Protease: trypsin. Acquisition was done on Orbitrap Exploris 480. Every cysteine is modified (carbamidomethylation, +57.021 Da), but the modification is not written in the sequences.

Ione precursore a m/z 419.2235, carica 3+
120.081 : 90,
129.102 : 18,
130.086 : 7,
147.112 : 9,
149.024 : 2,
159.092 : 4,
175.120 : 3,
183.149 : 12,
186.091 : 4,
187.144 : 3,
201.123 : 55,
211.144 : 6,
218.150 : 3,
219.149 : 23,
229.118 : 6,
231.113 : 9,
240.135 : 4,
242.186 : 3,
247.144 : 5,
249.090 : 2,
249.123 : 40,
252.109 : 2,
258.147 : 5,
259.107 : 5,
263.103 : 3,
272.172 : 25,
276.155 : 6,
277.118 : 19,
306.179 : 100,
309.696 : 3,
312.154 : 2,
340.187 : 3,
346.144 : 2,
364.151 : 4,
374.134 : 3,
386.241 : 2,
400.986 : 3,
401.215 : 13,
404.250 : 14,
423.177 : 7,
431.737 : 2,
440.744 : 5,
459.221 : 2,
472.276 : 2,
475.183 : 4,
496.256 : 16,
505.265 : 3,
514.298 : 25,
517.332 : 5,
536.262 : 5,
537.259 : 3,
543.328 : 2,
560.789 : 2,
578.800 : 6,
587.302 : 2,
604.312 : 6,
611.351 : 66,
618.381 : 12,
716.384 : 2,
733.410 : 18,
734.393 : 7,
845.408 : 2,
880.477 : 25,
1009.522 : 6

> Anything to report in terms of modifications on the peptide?
No modifications to list.

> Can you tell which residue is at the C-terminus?
K (lysine).

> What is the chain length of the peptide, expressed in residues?
Number of residues: 10.

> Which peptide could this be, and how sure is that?
VFEFDTIKEK
Probability: 0.99

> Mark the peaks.
120.081  immonium F
129.102  y1-H2O
130.086  y1-NH3
147.112  y1
219.149  a2
247.144  b2
258.147  y2-H2O
276.155  y2
309.696  y5²⁺
364.151  FDT internal
386.241  y3-H2O
404.250  y3
431.737  y7-H2O²⁺
440.744  y7²⁺
472.276  TIKE internal
496.256  y8-H2O²⁺
505.265  y8²⁺
517.332  y4
578.800  y9²⁺
618.381  y5
716.384  y6-NH3
733.410  y6
880.477  y7
1009.522  y8